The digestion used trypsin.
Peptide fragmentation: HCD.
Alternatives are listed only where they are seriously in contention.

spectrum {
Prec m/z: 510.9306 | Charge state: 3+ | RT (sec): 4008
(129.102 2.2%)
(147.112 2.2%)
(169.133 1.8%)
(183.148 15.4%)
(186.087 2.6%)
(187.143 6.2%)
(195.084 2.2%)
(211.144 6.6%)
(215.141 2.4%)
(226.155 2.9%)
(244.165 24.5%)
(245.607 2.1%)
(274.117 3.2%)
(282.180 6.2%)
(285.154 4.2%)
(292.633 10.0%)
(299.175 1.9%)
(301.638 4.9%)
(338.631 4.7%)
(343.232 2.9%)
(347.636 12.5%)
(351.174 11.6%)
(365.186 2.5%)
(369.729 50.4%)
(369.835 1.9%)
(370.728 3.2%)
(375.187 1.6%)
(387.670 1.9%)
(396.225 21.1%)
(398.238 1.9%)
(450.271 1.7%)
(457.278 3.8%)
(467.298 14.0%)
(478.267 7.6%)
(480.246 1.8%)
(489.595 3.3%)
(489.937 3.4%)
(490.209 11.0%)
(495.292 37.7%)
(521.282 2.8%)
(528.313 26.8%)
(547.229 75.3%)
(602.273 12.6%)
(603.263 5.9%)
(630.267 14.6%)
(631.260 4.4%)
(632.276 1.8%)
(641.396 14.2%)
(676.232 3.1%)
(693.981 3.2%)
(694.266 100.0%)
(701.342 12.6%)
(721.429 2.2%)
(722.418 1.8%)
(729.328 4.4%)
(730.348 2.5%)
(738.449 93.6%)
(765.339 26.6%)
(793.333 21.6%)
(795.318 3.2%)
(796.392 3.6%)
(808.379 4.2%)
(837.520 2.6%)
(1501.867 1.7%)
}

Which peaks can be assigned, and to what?
y1+ at 147.112; y2+ at 244.165; y3+ at 343.232; y4+ at 457.278; y5+ at 528.313; y6+ at 641.396; y7+ at 738.449; y7++ at 369.729; y8+ at 837.520; b4+ at 490.209; b4++ at 245.607; b5+ at 547.229; b5++ at 274.117; b6+ at 694.266; b6++ at 347.636; b7+ at 793.333; y1-H2O+ at 129.102; y2-H2O+ at 226.155; y7-NH3+ at 721.429; b6-CH4SO+ at 630.267; b6-H2O++ at 338.631; a7+ at 765.339; parent-CH4SO+++ at 489.595; int PI-CO at 183.148; int AN at 186.087; int PI at 211.144; int PIA at 282.180; int ANV at 285.154; int PIAN at 396.225; int IANV at 398.238; int PIANV at 495.292

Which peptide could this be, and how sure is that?
RSMDGM[Oxidation]VPIANVPK
Est. probability: 0.99
Also possible: none close

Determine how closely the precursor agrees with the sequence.
m/z (calc) = 510.9304; error = +0.4 ppm.

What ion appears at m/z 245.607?
The peak at m/z 245.607 is the ion b4++, which here means the first 4 residues (RSMD), charge 2+.

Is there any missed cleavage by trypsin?
Yes; the enzyme missed 1, after R1.